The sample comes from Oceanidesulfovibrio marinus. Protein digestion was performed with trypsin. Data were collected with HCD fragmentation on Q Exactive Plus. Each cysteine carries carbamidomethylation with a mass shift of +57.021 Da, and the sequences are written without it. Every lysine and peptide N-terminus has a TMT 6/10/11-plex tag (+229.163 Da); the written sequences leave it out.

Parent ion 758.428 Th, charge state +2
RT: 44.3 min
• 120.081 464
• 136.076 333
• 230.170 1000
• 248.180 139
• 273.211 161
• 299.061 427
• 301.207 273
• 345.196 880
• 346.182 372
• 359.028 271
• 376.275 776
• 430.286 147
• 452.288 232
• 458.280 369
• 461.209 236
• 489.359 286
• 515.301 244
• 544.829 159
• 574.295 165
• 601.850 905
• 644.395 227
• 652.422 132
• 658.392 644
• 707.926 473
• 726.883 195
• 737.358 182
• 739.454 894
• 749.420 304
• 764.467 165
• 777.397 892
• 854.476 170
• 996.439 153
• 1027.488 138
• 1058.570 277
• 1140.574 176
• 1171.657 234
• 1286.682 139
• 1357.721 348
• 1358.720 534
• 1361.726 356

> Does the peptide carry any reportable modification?
Modifications to report: none.

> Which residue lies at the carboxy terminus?
It is lysine (K).

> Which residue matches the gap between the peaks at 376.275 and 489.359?
The spacing comes out at 113.084. That corresponds to leucine or isoleucine (L/I), residue mass 113.084.

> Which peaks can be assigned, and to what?
- y1 +K, 376.28
- y2 +L, 489.36
- y3 +Y, 652.42
- y4 +S, 739.45
- y5 +D, 854.48
- y7 +GF, 1058.57
- y8 +L, 1171.66
- b1 +D, 345.20
- b2 +L, 458.28
- b3 +G, 515.30
- b5 +FD, 777.40
- b7 +SY, 1027.49
- b8 +L, 1140.57
- a2, 430.29
- precursor-H2O++, 749.42
- imm(F), 120.08
- imm(Y), 136.08
- whole tag, 230.17

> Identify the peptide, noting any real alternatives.
DLGFDSYLK
Est. probability: 0.99

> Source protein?
Molybdopterin oxidoreductase (DQK91_01690, A0A6P1ZMU5), residues 492 to 500 (shared; other genes: 1).